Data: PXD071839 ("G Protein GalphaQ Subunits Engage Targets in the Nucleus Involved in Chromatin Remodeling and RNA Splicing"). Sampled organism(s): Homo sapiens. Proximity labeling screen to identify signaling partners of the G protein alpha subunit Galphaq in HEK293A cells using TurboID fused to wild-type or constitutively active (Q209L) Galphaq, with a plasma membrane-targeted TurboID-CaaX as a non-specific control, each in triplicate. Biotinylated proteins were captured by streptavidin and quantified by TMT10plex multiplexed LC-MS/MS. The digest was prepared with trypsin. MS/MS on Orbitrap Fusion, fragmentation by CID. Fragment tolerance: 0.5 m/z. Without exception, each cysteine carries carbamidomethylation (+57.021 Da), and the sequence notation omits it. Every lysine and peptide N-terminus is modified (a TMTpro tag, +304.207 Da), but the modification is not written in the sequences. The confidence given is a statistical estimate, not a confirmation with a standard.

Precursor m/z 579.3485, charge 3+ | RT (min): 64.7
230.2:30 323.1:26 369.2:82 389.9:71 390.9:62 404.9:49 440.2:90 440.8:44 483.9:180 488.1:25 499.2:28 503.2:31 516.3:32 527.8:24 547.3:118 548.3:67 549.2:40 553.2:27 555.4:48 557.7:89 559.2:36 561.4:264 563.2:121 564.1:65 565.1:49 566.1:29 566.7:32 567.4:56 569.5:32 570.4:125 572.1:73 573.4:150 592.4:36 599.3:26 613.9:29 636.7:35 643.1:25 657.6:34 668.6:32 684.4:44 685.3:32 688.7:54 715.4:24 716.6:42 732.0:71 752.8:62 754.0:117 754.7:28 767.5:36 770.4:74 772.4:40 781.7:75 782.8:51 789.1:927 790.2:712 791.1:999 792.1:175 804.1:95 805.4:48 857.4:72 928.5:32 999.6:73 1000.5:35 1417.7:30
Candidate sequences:
* KAASPSPQSVR (99%)
Modifications: only the fixed ones; Molecular formula: C63[13C]14H132N18[15N]4O22; Monoisotopic mass: 1735.0238 Da; Cleavages seen: 7 of 10; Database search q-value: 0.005; Species: Homo sapiens; Order not shown by the fragments: P5-Q8
Peak assignments: 369.2 [b1^2], 404.9 [b2^2], 440.2 [b3^2], 483.9 [b4^2], 573.4 [precursor-H2O^3], 688.7 [b8^2], 732.0 [b9^2], 770.4 [y7], 781.7 [b10^2], 857.4 [y8], 928.5 [y9], 999.6 [y10], 1000.5 [y10+i]